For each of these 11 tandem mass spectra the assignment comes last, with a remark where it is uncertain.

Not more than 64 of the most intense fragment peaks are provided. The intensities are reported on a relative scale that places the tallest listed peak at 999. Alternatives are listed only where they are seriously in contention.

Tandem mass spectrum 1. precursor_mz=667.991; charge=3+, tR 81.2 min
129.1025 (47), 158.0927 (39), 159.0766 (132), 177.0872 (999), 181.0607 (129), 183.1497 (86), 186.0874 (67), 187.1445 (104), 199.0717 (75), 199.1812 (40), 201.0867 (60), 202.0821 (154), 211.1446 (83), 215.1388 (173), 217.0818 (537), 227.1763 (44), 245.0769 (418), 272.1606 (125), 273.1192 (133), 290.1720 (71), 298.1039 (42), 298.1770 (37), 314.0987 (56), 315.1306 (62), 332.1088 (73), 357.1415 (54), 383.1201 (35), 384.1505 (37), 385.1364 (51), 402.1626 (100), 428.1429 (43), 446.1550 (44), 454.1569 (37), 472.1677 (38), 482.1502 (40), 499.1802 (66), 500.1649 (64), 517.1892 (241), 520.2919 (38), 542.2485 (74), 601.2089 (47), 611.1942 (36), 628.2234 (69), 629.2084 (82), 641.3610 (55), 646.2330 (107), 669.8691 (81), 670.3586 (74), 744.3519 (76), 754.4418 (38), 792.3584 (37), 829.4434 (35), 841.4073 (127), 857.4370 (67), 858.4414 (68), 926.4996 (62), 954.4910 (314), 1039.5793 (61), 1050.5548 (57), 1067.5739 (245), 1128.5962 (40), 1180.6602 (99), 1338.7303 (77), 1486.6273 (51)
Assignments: [(177.09, "y2 +TG"), (290.17, "y3 +L"), (245.08, "b2 +DE"), (332.11, "b3 +S"), (446.16, "b4 +N"), (517.19, "b5 +A"), (646.23, "b6 +E"), (1486.63, "b14"), (159.08, "y2-H2O"), (272.16, "y3-H2O"), (1128.60, "y11-H2O"), (1338.73, "y13-H2O"), (669.87, "y13-H2O^2+"), (670.36, "y13-NH3^2+"), (314.10, "b3-H2O"), (428.14, "b4-H2O"), (499.18, "b5-H2O"), (500.16, "b5-NH3"), (628.22, "b6-H2O"), (629.21, "b6-NH3"), (217.08, "a2"), (158.09, "internal NA-CO"), (183.15, "internal PL-CO"), (186.09, "internal NA"), (187.14, "internal LT-CO"), (199.18, "internal LL-CO"), (201.09, "internal AE"), (202.08, "internal SN"), (211.14, "internal PL"), (215.14, "internal LT"), (227.18, "internal LL"), (273.12, "internal SNA"), (298.18, "internal PLS"), (315.13, "internal NAE"), (402.16, "internal ESNA"), (542.25, "internal PLSED")]
Shortlist:
1) DESNAEPLSEDKGNLLLTG (90%)
Chemical formula: C83H136N22O35
Calculated mass: 2000.9538 Da
Order taken from the database: D1-E2, P7-N14, T18-G19

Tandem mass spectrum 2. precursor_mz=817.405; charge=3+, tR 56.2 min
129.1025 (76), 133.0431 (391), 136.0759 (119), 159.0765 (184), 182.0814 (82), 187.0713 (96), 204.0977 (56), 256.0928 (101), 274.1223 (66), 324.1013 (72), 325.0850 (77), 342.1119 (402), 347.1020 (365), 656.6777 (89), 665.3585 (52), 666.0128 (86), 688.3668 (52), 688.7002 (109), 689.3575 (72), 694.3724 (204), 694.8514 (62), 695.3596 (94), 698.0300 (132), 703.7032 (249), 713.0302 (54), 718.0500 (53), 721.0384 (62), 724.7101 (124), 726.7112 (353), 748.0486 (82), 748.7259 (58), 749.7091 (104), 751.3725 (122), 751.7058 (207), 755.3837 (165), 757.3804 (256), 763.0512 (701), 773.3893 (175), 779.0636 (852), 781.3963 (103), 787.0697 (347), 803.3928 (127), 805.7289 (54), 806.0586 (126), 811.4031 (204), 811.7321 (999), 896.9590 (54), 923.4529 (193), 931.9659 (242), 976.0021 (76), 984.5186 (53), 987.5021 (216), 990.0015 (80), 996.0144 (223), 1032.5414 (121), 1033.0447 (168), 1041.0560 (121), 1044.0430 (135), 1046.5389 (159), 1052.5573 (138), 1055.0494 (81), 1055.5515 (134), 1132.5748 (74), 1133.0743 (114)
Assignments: [(182.08, "y1 +Y"), (342.11, "y2 +C(+57.02)"), (694.85, "y10^2+"), (931.97, "y14^2+"), (996.01, "y15^2+ +K"), (1052.56, "y16^2+ +L"), (1132.57, "y17^2+ +C(+57.02)"), (755.38, "y17^3+"), (779.06, "y18^3+ +A"), (187.07, "b2 +DA"), (347.10, "b3 +C(+57.02)"), (1055.05, "b17^2+"), (324.10, "y2-H2O"), (923.45, "y14-NH3^2+"), (987.50, "y15-NH3^2+"), (1044.04, "y16-NH3^2+"), (990.00, "b16-NH3^2+"), (1046.54, "b17-NH3^2+"), (159.08, "a2"), (811.40, "precursor-H2O^3+"), (811.73, "precursor-NH3^3+"), (133.04, "C(cam) immonium"), (136.08, "Y immonium"), (695.36, "y10^2+ isotope"), (1055.55, "b17^2+ isotope"), (1133.07, "y17^2+ isotope")]
Shortlist:
1) DAC(+57.02)LKGNFRGRRYKC(+57.02)LIC(+57.02)Y (90%)
Chemical formula: C105H168N34O28S3
Calculated mass: 2449.1929 Da
Order taken from the database: G6-R9, G10-I17

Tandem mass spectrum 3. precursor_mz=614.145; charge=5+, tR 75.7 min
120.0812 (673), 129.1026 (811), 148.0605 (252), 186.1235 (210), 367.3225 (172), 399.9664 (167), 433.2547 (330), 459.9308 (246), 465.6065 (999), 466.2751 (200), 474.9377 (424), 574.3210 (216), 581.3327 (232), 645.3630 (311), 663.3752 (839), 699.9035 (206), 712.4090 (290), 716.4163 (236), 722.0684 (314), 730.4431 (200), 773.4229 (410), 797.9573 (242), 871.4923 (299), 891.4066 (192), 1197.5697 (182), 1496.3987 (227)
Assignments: [(148.06, "y1 +E"), (574.32, "y5"), (645.36, "y6 +A"), (773.42, "y13^2+"), (871.49, "y15^2+ +PV"), (581.33, "y15^3+"), (663.38, "b12^2+"), (474.94, "b13^3+ +P"), (186.12, "internal GK"), (120.08, "F immonium")]
Shortlist:
1) DLKQKIADKEGVPVDQQRLIFAGKQLE (60%)

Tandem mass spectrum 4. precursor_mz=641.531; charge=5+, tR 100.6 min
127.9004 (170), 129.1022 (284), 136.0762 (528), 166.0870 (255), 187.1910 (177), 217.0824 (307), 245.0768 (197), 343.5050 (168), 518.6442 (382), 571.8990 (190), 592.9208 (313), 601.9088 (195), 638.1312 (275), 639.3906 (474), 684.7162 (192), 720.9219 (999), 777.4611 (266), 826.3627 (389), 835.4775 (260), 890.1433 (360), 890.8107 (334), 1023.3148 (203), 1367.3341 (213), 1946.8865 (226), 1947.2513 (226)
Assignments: [(166.09, "y1 +F"), (639.39, "y10^2+"), (720.92, "y11^2+ +Y"), (777.46, "y12^2+ +I"), (518.64, "y12^3+"), (890.14, "y21^3+"), (245.08, "b2 +DE"), (217.08, "a2"), (638.13, "precursor-NH3^5+"), (136.08, "Y immonium")]
Shortlist:
1) DEYKNMNRQLNEDIYKLKRRIESTF (90%)
Chemical formula: C139H223N41O44S
Calculated mass: 3202.6193 Da
Order taken from the database: D1-E2, Y3-K4, N5-D13, K16-T24

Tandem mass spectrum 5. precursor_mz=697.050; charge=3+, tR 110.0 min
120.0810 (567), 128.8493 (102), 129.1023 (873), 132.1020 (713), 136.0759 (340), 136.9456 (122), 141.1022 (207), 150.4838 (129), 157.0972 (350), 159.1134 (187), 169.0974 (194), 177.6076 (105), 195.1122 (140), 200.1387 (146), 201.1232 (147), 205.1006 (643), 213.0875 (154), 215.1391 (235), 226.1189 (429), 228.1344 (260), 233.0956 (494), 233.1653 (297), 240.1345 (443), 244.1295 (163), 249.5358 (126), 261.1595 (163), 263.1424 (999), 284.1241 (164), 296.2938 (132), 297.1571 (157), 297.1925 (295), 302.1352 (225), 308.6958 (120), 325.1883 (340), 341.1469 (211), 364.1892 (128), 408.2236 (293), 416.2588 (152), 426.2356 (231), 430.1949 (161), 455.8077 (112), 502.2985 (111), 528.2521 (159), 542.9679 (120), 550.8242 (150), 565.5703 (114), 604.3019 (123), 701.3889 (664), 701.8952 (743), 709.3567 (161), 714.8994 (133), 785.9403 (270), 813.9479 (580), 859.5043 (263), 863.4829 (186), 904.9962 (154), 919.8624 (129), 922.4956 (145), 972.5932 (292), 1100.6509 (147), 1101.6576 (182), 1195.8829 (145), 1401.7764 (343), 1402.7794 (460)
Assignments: [(132.10, "y1 +I"), (263.14, "y2 +M"), (364.19, "y3 +T"), (244.13, "b2 +DK"), (859.50, "b7"), (972.59, "b8 +I"), (1100.65, "b10 +GA"), (550.82, "b10^2+"), (1401.78, "b13 +SVD"), (701.39, "b13^2+"), (813.95, "b16^2+ +PAG"), (863.48, "b17^2+ +V"), (226.12, "b2-H2O"), (177.61, "b3-H2O^2+"), (905.00, "b18-H2O^2+"), (228.13, "internal AGV"), (284.12, "internal DPA"), (302.14, "internal SVD"), (325.19, "internal PAGV"), (341.15, "internal DPAG"), (426.24, "internal PAGVT"), (120.08, "F immonium"), (701.90, "b13^2+ isotope"), (1101.66, "b10 isotope"), (1402.78, "b13 isotope")]
Shortlist:
1) DKKLNLFIGASVDPAGVTMI (90%)
Chemical formula: C94H157N23O28S
Calculated mass: 2088.1289 Da
Order taken from the database: D1-K2, K3-F7, G9-A10, S11-D13, P14-G16

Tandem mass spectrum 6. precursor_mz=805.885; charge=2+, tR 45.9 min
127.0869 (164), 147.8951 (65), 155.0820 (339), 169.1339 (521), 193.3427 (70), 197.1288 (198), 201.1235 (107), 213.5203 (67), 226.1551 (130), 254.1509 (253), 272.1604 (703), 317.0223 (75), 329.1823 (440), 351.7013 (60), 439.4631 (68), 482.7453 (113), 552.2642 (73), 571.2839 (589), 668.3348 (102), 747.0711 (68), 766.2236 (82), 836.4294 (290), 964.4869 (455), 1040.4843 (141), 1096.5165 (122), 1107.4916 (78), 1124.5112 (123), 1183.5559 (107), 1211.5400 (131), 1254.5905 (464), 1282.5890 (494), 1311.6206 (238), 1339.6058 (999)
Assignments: [(272.16, "y3 +PVG"), (329.18, "y4 +G"), (1040.48, "y11"), (1311.62, "y13 +RD"), (571.28, "b5"), (668.33, "b6 +P"), (836.43, "b8 +PA"), (964.49, "b9 +Q"), (482.75, "b9^2+"), (1124.51, "b10 +C(+57.02)"), (1211.54, "b11 +S"), (1282.59, "b12 +A"), (1339.61, "b13 +G"), (254.15, "y3-H2O"), (1107.49, "b10-NH3"), (201.12, "a2"), (1096.52, "a10"), (1183.56, "a11"), (1254.59, "a12"), (127.09, "internal GP-CO"), (155.08, "internal GP"), (169.13, "internal PV-CO"), (197.13, "internal PV")]
Shortlist:
1) DLARDPPAQC(+57.02)SAGPVG (99%)
Chemical formula: C66H107N21O24S
Calculated mass: 1609.7519 Da
Order taken from the database: D1-A3, R4-D5, P7-A8, P14-G16

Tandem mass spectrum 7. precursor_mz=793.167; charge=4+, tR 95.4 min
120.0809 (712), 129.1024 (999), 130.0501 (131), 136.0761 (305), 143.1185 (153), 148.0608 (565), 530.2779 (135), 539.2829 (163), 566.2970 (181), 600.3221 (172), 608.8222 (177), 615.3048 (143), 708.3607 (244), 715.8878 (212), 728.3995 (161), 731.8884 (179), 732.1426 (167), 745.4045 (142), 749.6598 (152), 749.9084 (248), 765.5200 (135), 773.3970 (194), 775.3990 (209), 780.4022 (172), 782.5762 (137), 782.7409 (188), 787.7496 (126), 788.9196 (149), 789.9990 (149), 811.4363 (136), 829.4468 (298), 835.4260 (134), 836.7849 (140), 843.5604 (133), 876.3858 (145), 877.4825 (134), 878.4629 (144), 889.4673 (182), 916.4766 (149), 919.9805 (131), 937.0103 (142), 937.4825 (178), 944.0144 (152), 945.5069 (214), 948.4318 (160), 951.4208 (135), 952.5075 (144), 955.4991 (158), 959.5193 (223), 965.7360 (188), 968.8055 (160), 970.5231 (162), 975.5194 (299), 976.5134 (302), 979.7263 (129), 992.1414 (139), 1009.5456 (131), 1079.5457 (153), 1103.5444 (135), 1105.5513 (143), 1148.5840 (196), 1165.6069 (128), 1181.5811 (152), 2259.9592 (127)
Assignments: [(148.06, "y1 +E"), (608.82, "y11^2+"), (615.30, "b5"), (728.40, "b6 +I"), (829.45, "b7 +T"), (976.51, "b8 +F"), (539.28, "b9^2+ +T"), (1148.58, "b10 +A"), (130.05, "y1-H2O"), (773.40, "y7-H2O"), (600.32, "y11-NH3^2+"), (937.01, "y17-H2O^2+"), (937.48, "y17-NH3^2+"), (811.44, "b7-H2O"), (530.28, "b9-H2O^2+"), (566.30, "b10-NH3^2+"), (788.92, "precursor-NH3^4+"), (120.08, "F immonium")]
Shortlist:
1) DRTEIITFTAMM(+15.99)KSAKLPQTVKTLSDVE (50%)
2) DRTEIITFTAM(+15.99)MKSAKLPQTVKTLSDVE (40%)
The fragments leave the site open.

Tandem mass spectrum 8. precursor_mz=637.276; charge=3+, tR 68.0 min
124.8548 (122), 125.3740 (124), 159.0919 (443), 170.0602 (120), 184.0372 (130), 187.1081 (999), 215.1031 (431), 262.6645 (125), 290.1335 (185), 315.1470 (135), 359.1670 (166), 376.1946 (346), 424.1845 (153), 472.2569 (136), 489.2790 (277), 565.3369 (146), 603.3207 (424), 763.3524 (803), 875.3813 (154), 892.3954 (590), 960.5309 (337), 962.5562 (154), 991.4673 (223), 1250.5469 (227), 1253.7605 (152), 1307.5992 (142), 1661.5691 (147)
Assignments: [(376.19, "y3 +RSN"), (489.28, "y4 +I"), (603.32, "y5 +N"), (763.35, "y6 +C(+57.02)"), (892.40, "y7 +E"), (991.47, "y8 +V"), (1250.55, "y11 +DGS"), (215.10, "b2 +DV"), (359.17, "y3-NH3"), (472.26, "y4-NH3"), (187.11, "a2"), (315.15, "internal WQ"), (159.09, "W immonium")]
Shortlist:
1) DVMWQDGSVEC(+57.02)NIRSN (99%)
Chemical formula: C77H120N24O29S2
Calculated mass: 1908.8094 Da
Order taken from the database: D1-V2, M3-Q5, D6-S8, R14-N16

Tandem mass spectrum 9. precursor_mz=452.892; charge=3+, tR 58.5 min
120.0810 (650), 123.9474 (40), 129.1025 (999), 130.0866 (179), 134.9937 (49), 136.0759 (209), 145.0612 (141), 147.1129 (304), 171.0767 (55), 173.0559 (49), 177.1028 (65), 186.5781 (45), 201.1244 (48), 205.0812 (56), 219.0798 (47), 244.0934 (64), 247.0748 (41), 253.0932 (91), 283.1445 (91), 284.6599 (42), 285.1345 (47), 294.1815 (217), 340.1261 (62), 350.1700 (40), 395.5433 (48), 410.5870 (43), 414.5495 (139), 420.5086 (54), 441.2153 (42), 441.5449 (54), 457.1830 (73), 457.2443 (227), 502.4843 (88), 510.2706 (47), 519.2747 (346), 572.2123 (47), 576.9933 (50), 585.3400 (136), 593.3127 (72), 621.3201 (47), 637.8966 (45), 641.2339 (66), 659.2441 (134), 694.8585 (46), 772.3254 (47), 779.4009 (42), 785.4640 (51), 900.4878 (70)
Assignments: [(147.11, "y1 +K"), (294.18, "y2 +F"), (457.24, "y3 +Y"), (585.34, "y4 +K"), (785.46, "y6 +SI"), (900.49, "y7 +D"), (519.27, "y8^2+ +H"), (395.54, "y9^3+ +F"), (621.32, "y10^2+ +G"), (414.55, "y10^3+"), (173.06, "b2 +DG"), (457.18, "b4 +FH"), (572.21, "b5 +D"), (659.24, "b6 +S"), (772.33, "b7 +I"), (129.10, "y1-H2O"), (130.09, "y1-NH3"), (284.66, "y4-NH3^2+"), (510.27, "y8-H2O^2+"), (641.23, "b6-H2O"), (145.06, "a2"), (201.12, "internal SI"), (253.09, "internal HD"), (285.13, "internal FH"), (340.13, "internal HDS"), (120.08, "F immonium"), (136.08, "Y immonium")]
Shortlist:
1) DGFHDSIKYFK (99%)
Chemical formula: C64H89N15O18
Calculated mass: 1355.6510 Da
Order taken from the database: none

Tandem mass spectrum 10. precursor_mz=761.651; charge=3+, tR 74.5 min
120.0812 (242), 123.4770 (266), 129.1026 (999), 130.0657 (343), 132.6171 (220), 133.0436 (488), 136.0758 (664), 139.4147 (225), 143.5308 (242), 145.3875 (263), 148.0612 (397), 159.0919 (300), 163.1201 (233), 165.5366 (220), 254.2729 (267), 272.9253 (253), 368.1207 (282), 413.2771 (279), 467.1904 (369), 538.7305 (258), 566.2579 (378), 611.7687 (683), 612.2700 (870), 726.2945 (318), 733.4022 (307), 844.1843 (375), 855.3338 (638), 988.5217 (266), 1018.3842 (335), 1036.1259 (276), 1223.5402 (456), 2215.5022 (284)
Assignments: [(148.06, "y1 +E"), (368.12, "b3 +DDH"), (467.19, "b4 +V"), (566.26, "b5 +V"), (726.29, "b6 +C(+57.02)"), (855.33, "b7 +E"), (1018.38, "b8 +Y"), (133.04, "C(cam) immonium"), (136.08, "Y immonium"), (159.09, "W immonium")]
Shortlist:
1) DDHVVC(+57.02)EYC(+57.02)EAEIKNWSE (90%)
Chemical formula: C96H139N25O36S2
Calculated mass: 2281.9256 Da
Order taken from the database: D1-H3, C9-S17

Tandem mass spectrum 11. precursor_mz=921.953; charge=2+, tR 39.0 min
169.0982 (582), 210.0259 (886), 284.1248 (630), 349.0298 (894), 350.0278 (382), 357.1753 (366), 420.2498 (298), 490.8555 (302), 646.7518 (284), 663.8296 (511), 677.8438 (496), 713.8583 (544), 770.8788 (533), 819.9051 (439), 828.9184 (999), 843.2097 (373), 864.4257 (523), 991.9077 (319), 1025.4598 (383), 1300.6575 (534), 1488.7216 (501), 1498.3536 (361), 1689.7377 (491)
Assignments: [(1300.66, "y12"), (1488.72, "y14 +TS"), (828.92, "y16^2+ +PA"), (864.43, "y17^2+ +A"), (284.12, "b3 +DAP"), (663.83, "b13^2+"), (770.88, "b15^2+ +VD"), (819.91, "y16-H2O^2+"), (169.10, "internal AP"), (357.18, "internal PATS")]
Shortlist:
1) DAPATSGDNNRKVVDANV (90%)
Chemical formula: C74H123N25O30
Calculated mass: 1841.8868 Da
Order taken from the database: T5-S6, G7-V13, V14-D15, A16-V18

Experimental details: Enzymatic digestion was performed using Asp-N. Spectra were acquired by HCD fragmentation; the instrument was Orbitrap Exploris 480.